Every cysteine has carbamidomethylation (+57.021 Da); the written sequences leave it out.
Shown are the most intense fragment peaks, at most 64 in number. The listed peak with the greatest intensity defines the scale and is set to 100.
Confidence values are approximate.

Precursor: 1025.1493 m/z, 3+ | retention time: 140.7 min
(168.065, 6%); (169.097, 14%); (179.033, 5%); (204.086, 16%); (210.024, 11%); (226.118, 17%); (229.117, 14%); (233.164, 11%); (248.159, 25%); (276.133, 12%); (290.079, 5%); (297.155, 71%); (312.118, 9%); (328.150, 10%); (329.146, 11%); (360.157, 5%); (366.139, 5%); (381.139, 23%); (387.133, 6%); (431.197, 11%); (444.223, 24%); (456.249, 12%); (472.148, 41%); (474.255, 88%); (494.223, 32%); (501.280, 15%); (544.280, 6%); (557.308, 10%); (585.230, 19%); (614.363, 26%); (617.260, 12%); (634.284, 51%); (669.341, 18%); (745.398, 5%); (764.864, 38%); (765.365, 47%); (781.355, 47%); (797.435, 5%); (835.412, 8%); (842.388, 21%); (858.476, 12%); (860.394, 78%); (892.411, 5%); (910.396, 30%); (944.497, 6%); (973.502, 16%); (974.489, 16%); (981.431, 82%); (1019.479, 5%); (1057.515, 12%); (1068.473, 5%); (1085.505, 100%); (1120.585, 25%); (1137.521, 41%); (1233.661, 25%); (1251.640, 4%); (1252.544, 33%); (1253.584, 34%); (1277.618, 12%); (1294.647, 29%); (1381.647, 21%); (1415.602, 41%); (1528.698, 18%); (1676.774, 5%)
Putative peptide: QAECLKFPQPAQFIYDGVAEFCPETK
Probability: 90%
Modified residues: only the fixed ones; Precursor error: -3.3 ppm; Bonds covered: 12 of 25; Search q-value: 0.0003; Source protein: Saxitoxin and tetrodotoxin-binding protein 1 (LOC106611802, A0A1S3SU51); Residues: 177-202; Measured neutral mass: 3072.426 Da; Residues whose order the peaks leave open: Q1-E3, C4-P8, Q9-F13, G17-V18, P23-E24, T25-K26
Identified fragments:
  248.16 y2
  474.26 y4
  634.28 y5
  781.36 y6
  910.40 y7
  981.43 y8
  1137.52 y10
  1252.54 y11
  1415.60 y12
  1528.70 y13
  329.15 b3
  974.49 b8
  456.25 y4-H2O
  229.12 y4-NH3^2+
  617.26 y5-NH3
  312.12 b3-NH3
  472.15 b4-NH3
  585.23 b5-NH3
  860.39 b7-NH3
  1085.51 b9-NH3
  1253.58 b11-NH3
  1381.65 b12-NH3
  1019.48 p-NH3^3+
  169.10 internal-PA
  226.12 internal-PQ
  276.13 internal-QF
  290.08 internal-EC
  297.16 internal-QPA
  328.15 internal-PET
  387.13 internal-CPE
  444.22 internal-PAQF
  501.28 internal-KFPQ
  557.31 internal-PAQFI

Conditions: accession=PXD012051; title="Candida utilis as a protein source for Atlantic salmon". The sample was prepared from Salmo salar. Experimental condition: material: blood plasma. The digest was prepared with trypsin. Measured on Q Exactive.